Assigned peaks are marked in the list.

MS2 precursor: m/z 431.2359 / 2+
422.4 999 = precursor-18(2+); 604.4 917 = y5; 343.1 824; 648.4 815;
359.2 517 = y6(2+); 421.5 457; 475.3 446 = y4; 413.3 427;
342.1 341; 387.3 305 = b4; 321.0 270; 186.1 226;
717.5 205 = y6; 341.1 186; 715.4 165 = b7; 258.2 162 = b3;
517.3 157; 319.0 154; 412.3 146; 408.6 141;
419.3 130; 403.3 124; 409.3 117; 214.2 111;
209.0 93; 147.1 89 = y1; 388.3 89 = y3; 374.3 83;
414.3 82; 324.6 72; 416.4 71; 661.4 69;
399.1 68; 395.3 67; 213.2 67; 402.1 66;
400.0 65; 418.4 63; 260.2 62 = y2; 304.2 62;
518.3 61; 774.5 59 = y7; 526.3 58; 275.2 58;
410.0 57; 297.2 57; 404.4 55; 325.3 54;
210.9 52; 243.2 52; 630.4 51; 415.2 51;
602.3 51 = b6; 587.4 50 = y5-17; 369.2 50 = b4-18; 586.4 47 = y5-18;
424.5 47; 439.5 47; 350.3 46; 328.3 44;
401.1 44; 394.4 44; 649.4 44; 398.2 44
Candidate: SGLESQIK (confidence 99%)
PTMs: none | Elemental formula: C36H64N10O14 | Precursor mass error: -3.6 ppm | Intensity explained: 39% | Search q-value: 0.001 | Protein: Cobyric acid synthase (cobQ, Q180T4) | Taxon: Clostridioides difficile | Residues the ladder does not order: none

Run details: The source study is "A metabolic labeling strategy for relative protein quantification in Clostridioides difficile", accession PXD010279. Biological source: Clostridioides difficile 630. Sample conditions: strain: 630Δerm; material: cells; extract: cytosolic protein fraction; medium: brain heart infusion (BHI) complex medium; time: late exponential phase; internal standard: 15N-labelled cells grown on 15N-CDCM. Digestion protease: trypsin. Spectra from LTQ Orbitrap Velos, fragmentation method CID. MS2 resolution: low (0.5 m/z tolerance).